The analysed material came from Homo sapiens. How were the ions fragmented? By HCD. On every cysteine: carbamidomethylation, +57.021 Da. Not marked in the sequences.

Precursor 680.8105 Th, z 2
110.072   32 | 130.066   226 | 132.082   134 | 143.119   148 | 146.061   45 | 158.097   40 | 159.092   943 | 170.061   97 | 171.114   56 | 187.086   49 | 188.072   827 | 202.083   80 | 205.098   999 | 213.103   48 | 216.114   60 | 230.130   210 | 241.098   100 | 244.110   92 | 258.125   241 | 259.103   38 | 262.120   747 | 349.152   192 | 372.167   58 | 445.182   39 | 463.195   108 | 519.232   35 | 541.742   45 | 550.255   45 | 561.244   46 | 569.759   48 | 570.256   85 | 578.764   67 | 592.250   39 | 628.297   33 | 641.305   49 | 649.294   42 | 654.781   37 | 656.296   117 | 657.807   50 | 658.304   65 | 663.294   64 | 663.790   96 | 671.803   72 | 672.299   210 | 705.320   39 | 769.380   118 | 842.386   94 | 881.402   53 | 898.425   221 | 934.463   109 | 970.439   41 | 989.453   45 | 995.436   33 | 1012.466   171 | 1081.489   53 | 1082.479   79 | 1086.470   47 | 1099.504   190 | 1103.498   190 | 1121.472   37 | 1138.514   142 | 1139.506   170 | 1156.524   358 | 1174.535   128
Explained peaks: 110.07 [immonium H], 159.09 [immonium W], 187.09 [y1-H2O], 202.08 [internal NS], 205.10 [y1], 230.13 [a2], 244.11 [y2-H2O], 258.13 [b2], 259.10 [internal NSG], 262.12 [y2], 349.15 [y3], 372.17 [b3], 445.18 [y4-H2O], 463.20 [y4], 541.74 [b9-NH3^2+], 550.26 [b9^2+], 569.76 [b10-H2O^2+], 570.26 [b10-NH3^2+], 578.76 [b10^2+], 656.30 [b5], 671.80 [precursor-H2O^2+], 672.30 [precursor-NH3^2+], 705.32 [y6], 769.38 [b6], 842.39 [y7], 881.40 [b7-NH3], 898.43 [b7], 989.45 [y8], 995.44 [b8-NH3], 1012.47 [b8], 1081.49 [b9-H2O], 1082.48 [b9-NH3], 1086.47 [y9-NH3], 1099.50 [b9], 1103.50 [y9], 1138.51 [b10-H2O], 1139.51 [b10-NH3], 1156.52 [b10], 1174.54 [y10]
Likeliest peptide: WANFHLENSGW, probability 99%
Modified residues: none
Chemical formula: C64H81N17O17
Backbone bonds with an ion: 10 of 10
Protein: Plastin-3 (PLS3, P13797)
Protein positions: 276-286